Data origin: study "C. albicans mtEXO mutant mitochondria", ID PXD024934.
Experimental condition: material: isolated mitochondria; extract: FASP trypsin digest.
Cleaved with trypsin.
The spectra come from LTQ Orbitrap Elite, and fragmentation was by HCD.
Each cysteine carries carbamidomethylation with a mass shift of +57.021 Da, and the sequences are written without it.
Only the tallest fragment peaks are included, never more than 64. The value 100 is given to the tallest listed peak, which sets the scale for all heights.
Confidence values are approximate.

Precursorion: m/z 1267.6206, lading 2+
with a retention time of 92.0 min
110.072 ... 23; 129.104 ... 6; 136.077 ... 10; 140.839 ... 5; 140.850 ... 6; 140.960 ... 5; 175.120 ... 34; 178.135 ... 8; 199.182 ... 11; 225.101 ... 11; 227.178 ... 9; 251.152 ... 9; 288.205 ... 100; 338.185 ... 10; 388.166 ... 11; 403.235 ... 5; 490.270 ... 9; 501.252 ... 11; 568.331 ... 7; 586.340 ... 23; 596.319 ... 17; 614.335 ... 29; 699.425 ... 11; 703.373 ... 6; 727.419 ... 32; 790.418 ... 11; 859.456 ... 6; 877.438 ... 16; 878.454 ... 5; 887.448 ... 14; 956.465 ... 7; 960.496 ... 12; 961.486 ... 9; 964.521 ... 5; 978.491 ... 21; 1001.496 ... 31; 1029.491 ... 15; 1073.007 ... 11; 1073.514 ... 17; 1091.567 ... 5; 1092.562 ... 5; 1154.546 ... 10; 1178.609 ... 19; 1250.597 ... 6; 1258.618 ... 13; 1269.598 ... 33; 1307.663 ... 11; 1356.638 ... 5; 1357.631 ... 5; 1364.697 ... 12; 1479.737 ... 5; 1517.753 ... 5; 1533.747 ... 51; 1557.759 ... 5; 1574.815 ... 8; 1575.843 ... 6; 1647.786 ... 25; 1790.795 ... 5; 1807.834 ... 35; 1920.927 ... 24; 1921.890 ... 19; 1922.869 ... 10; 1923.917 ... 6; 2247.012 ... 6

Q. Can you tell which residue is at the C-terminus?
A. R = arginine.

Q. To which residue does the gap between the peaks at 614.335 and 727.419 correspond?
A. The gap equals 113.084 and corresponds to leucine or isoleucine (L/I), which has a residue mass of 113.084.

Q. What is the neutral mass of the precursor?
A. Subtract 1.00728 from the m/z and multiply the result by 2: 2533.227 Da.

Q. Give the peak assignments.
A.
immonium H: 110.07
immonium Y: 136.08
y1: 175.12
a2: 199.18
int SH: 225.10
b2: 227.18
int HL: 251.15
y2: 288.21
int SHL: 338.19
int YSH: 388.17
y3: 403.24
y4: 490.27
int LYSH: 501.25
a5: 586.34
b5-H2O: 596.32
b5: 614.34
a6: 699.43
y6: 703.37
b6: 727.42
y7: 790.42
a7: 859.46
y8: 877.44
b7: 887.45
y9-H2O: 960.50
y9: 978.49
b8: 1001.50
y18^2+: 1029.49
y19^2+: 1073.01
y19^2+ 13C: 1073.51
y10: 1091.57
y10 13C: 1092.56
y20^2+: 1154.55
y11: 1178.61
p-H2O^2+: 1258.62
y12: 1307.66
b11: 1356.64
b11 13C: 1357.63
y14: 1533.75
y15: 1647.79
y16-NH3: 1790.80
y16: 1807.83
y17: 1920.93
b20: 2247.01

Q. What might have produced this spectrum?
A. ILYSHLCNPEESLTSSNVSDIR (prob. 99%)